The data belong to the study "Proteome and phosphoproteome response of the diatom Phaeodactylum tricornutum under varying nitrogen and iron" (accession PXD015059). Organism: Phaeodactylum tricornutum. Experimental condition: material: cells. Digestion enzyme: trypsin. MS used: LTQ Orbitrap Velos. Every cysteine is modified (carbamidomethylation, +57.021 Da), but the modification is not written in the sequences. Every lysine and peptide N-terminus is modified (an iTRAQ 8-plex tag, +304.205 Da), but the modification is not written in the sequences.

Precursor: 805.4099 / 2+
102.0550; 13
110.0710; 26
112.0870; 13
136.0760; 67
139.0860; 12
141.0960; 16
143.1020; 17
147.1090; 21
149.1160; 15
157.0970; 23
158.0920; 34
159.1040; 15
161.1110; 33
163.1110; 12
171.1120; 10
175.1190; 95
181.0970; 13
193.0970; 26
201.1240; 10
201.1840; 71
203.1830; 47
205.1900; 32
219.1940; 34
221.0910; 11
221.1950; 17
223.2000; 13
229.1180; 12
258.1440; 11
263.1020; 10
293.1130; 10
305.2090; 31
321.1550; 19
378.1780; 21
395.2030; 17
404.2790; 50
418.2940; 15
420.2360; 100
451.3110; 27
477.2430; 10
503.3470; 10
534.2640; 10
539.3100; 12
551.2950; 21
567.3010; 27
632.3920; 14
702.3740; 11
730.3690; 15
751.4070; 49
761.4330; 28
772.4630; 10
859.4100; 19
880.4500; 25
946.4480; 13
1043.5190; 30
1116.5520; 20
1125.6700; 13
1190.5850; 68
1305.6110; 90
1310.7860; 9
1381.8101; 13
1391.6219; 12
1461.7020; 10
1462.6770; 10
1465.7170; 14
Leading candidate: DFYESLGVGYR
ID confidence: 0.99
Close rivals: none found
Modifications: only the fixed ones
Calculated monoisotopic mass: 1608.8091 Da
Cleavages seen: 9 of 10
Taxon: Phaeodactylum tricornutum
Measured neutral mass: 1608.805 Da
Order not shown by the fragments: G9-Y10
Assigned peaks: 102.0550 -> Imm-E, 112.0870 -> Imm-R-NH3, 136.0760 -> Imm-Y, 157.0970 -> int(GV), 158.0920 -> y1-NH3, 171.1120 -> int(LG), 175.1190 -> y1, 193.0970 -> int(GY-CO), 201.1240 -> int(SL), 221.0910 -> int(GY), 258.1440 -> int(SLG), 293.1130 -> int(YE), 321.1550 -> y2-NH3, 378.1780 -> y3-NH3, 395.2030 -> y3, 420.2360 -> b1, 477.2430 -> y4-NH3, 534.2640 -> y5-NH3, 539.3100 -> a2, 551.2950 -> y5, 567.3010 -> b2, 702.3740 -> a3, 730.3690 -> b3, 751.4070 -> y7, 859.4100 -> b4, 880.4500 -> y8, 946.4480 -> b5, 1043.5190 -> y9, 1116.5520 -> b7, 1190.5850 -> y10